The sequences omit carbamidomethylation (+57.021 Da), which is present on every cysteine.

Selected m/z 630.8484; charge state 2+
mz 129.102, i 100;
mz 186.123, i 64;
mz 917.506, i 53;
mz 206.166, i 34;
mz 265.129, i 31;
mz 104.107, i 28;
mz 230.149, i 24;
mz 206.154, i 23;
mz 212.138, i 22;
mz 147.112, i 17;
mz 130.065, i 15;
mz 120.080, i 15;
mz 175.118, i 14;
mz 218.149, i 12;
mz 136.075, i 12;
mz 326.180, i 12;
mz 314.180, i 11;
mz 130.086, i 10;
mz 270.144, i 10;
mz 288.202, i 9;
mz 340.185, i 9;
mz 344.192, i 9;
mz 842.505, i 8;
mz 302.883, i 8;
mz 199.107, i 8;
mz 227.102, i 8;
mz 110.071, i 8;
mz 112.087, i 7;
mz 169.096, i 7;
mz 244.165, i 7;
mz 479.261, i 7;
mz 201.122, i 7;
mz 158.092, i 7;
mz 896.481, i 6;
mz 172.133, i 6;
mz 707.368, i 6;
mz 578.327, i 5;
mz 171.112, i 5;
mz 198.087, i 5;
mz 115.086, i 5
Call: GTGKPLEVNFAK
Assignment confidence: 99%
Formula: C57H93N15O17
Calculated monoisotopic mass: 1259.6874 Da
Mass error: -4.1 ppm
Matched intensity: 42%
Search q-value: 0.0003
Protein's organism: Mus musculus
Residues the ladder does not order: G1-K4, P5-L6
Labelled peaks:
mz 129.102, i 100, assignment y1-H2O;
mz 186.123, i 64, assignment none;
mz 917.506, i 53, assignment y8;
mz 206.166, i 34, assignment none;
mz 265.129, i 31, assignment none;
mz 104.107, i 28, assignment none;
mz 230.149, i 24, assignment none;
mz 206.154, i 23, assignment none;
mz 212.138, i 22, assignment none;
mz 147.112, i 17, assignment y1;
mz 130.065, i 15, assignment none;
mz 120.080, i 15, assignment immonium F;
mz 175.118, i 14, assignment none;
mz 218.149, i 12, assignment y2;
mz 136.075, i 12, assignment none;
mz 326.180, i 12, assignment b4-H2O;
mz 314.180, i 11, assignment none;
mz 130.086, i 10, assignment y1-NH3;
mz 270.144, i 10, assignment none;
mz 288.202, i 9, assignment none;
mz 340.185, i 9, assignment int. PLE;
mz 344.192, i 9, assignment b4;
mz 842.505, i 8, assignment none;
mz 302.883, i 8, assignment none;
mz 199.107, i 8, assignment none;
mz 227.102, i 8, assignment none;
mz 110.071, i 8, assignment none;
mz 112.087, i 7, assignment none;
mz 169.096, i 7, assignment none;
mz 244.165, i 7, assignment none;
mz 479.261, i 7, assignment y4;
mz 201.122, i 7, assignment y2-NH3;
mz 158.092, i 7, assignment none;
mz 896.481, i 6, assignment b9;
mz 172.133, i 6, assignment none;
mz 707.368, i 6, assignment y6;
mz 578.327, i 5, assignment y5;
mz 171.112, i 5, assignment none;
mz 198.087, i 5, assignment b3-H2O;
mz 115.086, i 5, assignment none

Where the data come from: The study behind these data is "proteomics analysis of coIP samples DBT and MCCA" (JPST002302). The sample under study is from Mus musculus. Heart lysates in RIPA buffer immunoprecipitated with anti-DBT, anti-MCCA or IgG on protein G beads; tryptic peptides analysed label-free by nanoLC C18 on Q Exactive HF, positive ESI, data-dependent acquisition. Recorded for this sample: treatment: anti-DBT antibody pull-down. The protein sample was treated with trypsin for digestion. Fragmentation type: HCD.